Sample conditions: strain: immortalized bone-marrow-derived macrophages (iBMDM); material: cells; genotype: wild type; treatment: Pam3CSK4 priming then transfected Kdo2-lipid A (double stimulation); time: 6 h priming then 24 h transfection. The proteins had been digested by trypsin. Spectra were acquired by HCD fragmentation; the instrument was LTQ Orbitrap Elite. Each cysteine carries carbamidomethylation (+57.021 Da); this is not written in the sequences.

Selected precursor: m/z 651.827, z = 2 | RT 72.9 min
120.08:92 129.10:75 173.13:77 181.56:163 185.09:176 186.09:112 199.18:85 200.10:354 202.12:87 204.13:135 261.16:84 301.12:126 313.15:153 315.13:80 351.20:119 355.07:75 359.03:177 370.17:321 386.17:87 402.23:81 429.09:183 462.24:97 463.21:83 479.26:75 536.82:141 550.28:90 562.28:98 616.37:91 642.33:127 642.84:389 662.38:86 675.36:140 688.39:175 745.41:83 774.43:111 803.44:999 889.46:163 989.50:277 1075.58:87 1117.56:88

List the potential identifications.
GQDIDVLVCQR [near certain, 99%]

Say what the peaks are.
y7 889.46, y5 675.36, b3 301.12, b2 186.09, y6 774.43, y4 562.28, y9-H2O++ 550.28, y9 1117.56, y3 463.21

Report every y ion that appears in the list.
y3, y4, y5, y6, y7 and y9.

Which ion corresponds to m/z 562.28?
The ion y4 accounts for m/z 562.28: the last 4 residues (VCQR), charge 1+.

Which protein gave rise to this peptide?
Protein THEMIS2 (Themis2, Q91YX0), residues 386 to 396.